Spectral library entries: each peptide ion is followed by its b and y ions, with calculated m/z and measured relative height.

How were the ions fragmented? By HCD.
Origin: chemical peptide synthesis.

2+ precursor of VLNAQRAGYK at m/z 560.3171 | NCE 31
147.113 13 y1
213.160 25 b2
310.176 5 y2
327.203 10 b3
367.198 4 y3
397.219 3 y7++
398.240 2 b4
438.235 5 y4
454.241 41 y8++
510.783 52 y9++
594.336 7 y5
682.399 4 b6
722.394 16 y6
753.437 3 b7
793.432 26 y7
810.458 9 b8
907.474 100 y8
973.521 15 b9
1020.559 11 y9

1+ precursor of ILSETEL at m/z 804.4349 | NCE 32
132.102 3 y1
227.175 100 b2
261.145 17 y2
314.207 41 b3
362.192 45 y3
443.250 15 b4
491.235 5 y4
544.298 15 b5
578.267 9 y5
673.340 13 b6
691.351 3 y6

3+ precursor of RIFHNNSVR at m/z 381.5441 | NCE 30
175.119 39 y1
270.192 15 b2
274.187 10 y2
277.664 26 b4++
334.685 39 b5++
361.219 29 y3
363.686 6 y6++
391.706 9 b6++
417.261 100 b3
435.222 5 b7++
437.220 1 y7++
475.262 40 y4
554.320 28 b4
589.305 54 y5
668.363 3 b5
726.364 4 y6

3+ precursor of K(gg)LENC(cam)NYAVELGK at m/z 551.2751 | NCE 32
147.113 26 y1
204.134 35 y2
273.168 4 y5++
300.161 16 b4++
317.218 44 y3
356.229 13 b2
380.176 4 b5++
437.198 3 b6++
446.261 35 y4
485.272 14 b3
518.729 6 b7++
545.329 81 y5
599.315 22 b4
616.366 100 y6
759.345 12 b5
779.430 26 y7
893.473 7 y8
1036.452 3 b7

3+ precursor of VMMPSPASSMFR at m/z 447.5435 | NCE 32
175.119 24 y1
231.116 28 b2
270.634 4 y4++
314.150 2 y5++
322.187 18 y2
362.157 5 b3
398.195 14 y7++
441.711 2 y8++
453.228 28 y3
540.260 55 y4
627.292 100 y5
698.329 57 y6
795.382 10 y7
882.414 6 y8
979.467 11 y9